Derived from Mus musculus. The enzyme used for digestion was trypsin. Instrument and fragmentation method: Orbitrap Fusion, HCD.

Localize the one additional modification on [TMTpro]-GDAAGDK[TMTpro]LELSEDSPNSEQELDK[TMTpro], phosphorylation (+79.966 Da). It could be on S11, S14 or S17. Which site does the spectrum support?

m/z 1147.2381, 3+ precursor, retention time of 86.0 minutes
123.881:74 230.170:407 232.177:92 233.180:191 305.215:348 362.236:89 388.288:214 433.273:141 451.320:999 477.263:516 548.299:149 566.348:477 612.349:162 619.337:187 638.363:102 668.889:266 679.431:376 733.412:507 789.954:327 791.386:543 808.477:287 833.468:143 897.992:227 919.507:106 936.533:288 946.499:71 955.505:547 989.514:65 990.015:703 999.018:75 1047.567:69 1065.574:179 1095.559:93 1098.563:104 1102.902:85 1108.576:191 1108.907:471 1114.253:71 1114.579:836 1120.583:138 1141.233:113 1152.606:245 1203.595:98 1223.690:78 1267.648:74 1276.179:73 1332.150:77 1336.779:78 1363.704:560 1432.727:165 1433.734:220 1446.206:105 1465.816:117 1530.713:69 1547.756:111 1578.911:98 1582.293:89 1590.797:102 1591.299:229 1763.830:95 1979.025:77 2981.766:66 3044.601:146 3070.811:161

Looking at b11(2+) at 833.468, b12(2+) at 897.992 and b13(2+) at 955.505, the match is with S14, not with S11. A modification at S14 accounts for y7 at 1152.606 and y9 at 1363.704, whereas one at S17 does not. The site is S14, and the peptide is written [TMTpro]-GDAAGDK[TMTpro]LELSEDS[Phospho]PNSEQELDK[TMTpro].

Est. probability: 0.99
Explained peaks:
m/z 451.32: y1
m/z 566.35: y2
m/z 679.43: y3
m/z 808.48: y4
m/z 936.53: y5
m/z 1065.57: y6
m/z 1152.61: y7
m/z 1363.70: y9
m/z 1530.71: y10
m/z 362.24: b1
m/z 477.26: b2
m/z 548.30: b3
m/z 619.34: b4
m/z 791.39: b6
m/z 1223.69: b7
m/z 612.35: b7(2+)
m/z 1336.78: b8
m/z 668.89: b8(2+)
m/z 1465.82: b9
m/z 733.41: b9(2+)
m/z 1578.91: b10
m/z 789.95: b10(2+)
m/z 833.47: b11(2+)
m/z 897.99: b12(2+)
m/z 955.51: b13(2+)
m/z 919.51: y5-NH3
m/z 1047.57: y6-H2O
m/z 1432.73: y10-H3PO4
m/z 1547.76: y11-H3PO4
m/z 1763.83: y13-H3PO4
m/z 1276.18: y17-H3PO4(2+)
m/z 946.50: b13-H2O(2+)
m/z 1979.03: b14-H3PO4
m/z 990.02: b14-H3PO4(2+)
m/z 1095.56: b16-H3PO4(2+)
m/z 1203.60: b18-H3PO4(2+)
m/z 1332.15: b20-H3PO4(2+)
m/z 1446.21: b22-H3PO4(2+)
m/z 1114.58: p-H3PO4(3+)
m/z 1141.23: p-H2O(3+)
m/z 305.22: tag ion
m/z 1433.73: y10-H3PO4+i